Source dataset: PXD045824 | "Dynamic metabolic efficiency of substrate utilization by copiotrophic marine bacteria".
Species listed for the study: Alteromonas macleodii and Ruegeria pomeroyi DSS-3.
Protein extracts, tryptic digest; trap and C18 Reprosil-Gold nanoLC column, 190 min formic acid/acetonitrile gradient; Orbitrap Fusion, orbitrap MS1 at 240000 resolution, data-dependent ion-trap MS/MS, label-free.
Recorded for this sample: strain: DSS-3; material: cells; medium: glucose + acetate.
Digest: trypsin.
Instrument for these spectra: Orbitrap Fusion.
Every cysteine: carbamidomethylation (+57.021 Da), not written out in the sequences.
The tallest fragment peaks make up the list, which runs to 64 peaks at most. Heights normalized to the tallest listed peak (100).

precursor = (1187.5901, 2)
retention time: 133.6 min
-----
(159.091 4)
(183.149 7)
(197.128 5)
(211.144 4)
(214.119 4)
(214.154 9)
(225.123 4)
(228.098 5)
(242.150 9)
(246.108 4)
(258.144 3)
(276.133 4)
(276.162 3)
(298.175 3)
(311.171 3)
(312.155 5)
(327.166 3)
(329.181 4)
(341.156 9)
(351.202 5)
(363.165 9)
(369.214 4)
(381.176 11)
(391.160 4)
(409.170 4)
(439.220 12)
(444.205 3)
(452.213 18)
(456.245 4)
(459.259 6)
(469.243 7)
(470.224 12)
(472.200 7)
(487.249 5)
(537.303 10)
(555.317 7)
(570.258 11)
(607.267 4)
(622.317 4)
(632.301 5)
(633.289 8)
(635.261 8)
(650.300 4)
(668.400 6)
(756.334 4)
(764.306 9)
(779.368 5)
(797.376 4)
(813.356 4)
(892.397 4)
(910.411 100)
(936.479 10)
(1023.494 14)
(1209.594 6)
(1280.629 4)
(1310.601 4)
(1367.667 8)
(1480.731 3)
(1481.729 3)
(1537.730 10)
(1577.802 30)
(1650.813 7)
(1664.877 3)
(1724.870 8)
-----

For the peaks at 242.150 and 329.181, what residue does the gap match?
The gap comes to 87.031. The residue that fits is serine (S), residue mass 87.032.

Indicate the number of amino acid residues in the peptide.
The peptide has 21 residues.

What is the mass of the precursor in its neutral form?
Subtract 1.00728 from the m/z and multiply the result by 2: 2373.166 Da.

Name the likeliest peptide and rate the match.
QLSSAYFPISASVIPGWMYEK, probability 0.99

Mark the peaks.
y3 at 439.220, y4 at 570.258, y5 at 756.334, y6 at 813.356, y7 at 910.411, y8 at 1023.494, y10 at 1209.594, y11 at 1280.629, y12 at 1367.667, y14 at 1577.802, y15 at 1724.870, b2 at 242.150, b3 at 329.181, b5 at 487.249, b7 at 797.376, y2-H2O at 258.144, y7-H2O at 892.397, b2-NH3 at 225.123, b3-H2O at 311.171, b3-NH3 at 312.155, b5-H2O at 469.243, b5-NH3 at 470.224, b6-H2O at 632.301, b6-NH3 at 633.289, b7-H2O at 779.368, a2 at 214.154, internal PI-CO at 183.149, internal PI at 211.144, internal SSA-H2O at 228.098, internal SSA at 246.108, internal PIS at 298.175, internal PISA at 369.214, internal SSAY at 409.170, internal PISAS at 456.245, internal PGWM at 472.200, internal PGWMY at 635.261, internal PGWMYE at 764.306, imm. W at 159.091